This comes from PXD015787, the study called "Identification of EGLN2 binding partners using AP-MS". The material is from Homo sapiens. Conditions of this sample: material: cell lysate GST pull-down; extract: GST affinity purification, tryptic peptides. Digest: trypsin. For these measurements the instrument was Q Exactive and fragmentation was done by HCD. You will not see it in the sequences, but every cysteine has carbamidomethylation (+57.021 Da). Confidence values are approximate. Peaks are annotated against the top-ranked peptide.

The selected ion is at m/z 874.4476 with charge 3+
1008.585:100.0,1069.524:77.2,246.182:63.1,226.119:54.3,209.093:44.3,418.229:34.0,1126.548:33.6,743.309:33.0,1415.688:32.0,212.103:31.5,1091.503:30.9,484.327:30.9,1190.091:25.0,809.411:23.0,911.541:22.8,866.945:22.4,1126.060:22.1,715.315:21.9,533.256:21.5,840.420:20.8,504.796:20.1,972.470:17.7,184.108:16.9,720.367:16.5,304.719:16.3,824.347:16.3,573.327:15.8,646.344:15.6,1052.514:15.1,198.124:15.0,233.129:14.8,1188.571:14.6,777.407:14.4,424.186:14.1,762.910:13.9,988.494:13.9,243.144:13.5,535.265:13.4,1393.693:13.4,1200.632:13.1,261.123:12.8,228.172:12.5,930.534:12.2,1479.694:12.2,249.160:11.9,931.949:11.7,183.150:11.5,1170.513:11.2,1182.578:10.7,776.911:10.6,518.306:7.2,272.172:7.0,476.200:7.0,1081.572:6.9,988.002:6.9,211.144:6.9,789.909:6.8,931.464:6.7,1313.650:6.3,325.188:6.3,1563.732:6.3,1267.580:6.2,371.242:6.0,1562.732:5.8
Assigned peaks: 246.182 y2, 418.229 y4, 533.256 y5, 646.344 y6, 809.411 y7, 972.470 y8, 1069.524 y9, 535.265 y9 2+, 1393.693 y12, 931.464 y16 2+, 988.002 y17 2+, 1052.514 y18 2+, 1126.060 y19 2+, 1190.091 y20 2+, 243.144 b2, 371.242 b3, 518.306 b4, 930.534 b8, 1081.572 b9, 720.367 b12 2+, 776.911 b13 2+, 988.494 b16 2+, 1188.571 b20 2+, 228.172 y2-H2O, 226.119 b2-NH3, 183.150 internal-LP-CO, 184.108 internal-PN-CO, 211.144 internal-LP, 212.103 internal-PN, 233.129 internal-PY-CO, 261.123 internal-PY, 325.188 internal-PNL, 424.186 internal-PYY, 777.407 b13 2+ isotope
Putative peptide: NKKFELGLEFPNLPYYIDGDVK and a sodium ion in place of a proton (+21.982 Da), position not fixed by the fragments [fairly confident]
Protein match: Glutathione S-transferase class-mu 26 kDa isozyme (P08515) | Protein positions: 43-64 | Taxon: Schistosoma japonicum | Neutral mass: 2620.321 Da